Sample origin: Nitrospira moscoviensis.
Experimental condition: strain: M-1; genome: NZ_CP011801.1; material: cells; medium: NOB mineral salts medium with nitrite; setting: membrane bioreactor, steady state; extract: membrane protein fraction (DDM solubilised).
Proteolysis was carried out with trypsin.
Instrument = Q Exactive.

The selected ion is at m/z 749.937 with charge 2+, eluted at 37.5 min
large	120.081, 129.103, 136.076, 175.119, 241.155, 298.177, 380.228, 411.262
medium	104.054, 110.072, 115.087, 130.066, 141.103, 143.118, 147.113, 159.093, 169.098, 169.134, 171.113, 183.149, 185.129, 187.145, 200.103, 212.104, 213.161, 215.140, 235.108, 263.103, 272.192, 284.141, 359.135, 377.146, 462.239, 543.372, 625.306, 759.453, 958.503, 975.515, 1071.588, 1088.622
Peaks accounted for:
175.119 → y1 +R
543.372 → y4 +IVR
759.453 → y6 +TD
380.228 → y6²⁺
975.515 → y8 +TD
1088.622 → y9 +L
241.155 → b2 +[Formyl]-LV
298.177 → b3 +G
411.262 → b4 +I
958.503 → y8-NH3
1071.588 → y9-NH3
213.161 → a2
143.118 → internal GI-CO
171.113 → internal GI
187.145 → internal LT-CO
215.140 → internal LT
Candidate: [Formyl]-LVGILTDTDIVRR (prob. 0.85)
Modified residues: formylation on the N-terminus
Chemical formula: C65H115N19O21
Monoisotopic mass: 1497.8515 Da
Matched intensity: 52%
Cleavages seen: 7 of 12
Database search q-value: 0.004
Protein: CBS domain-containing protein (NITMOv2_1735, A0A0K2GB32)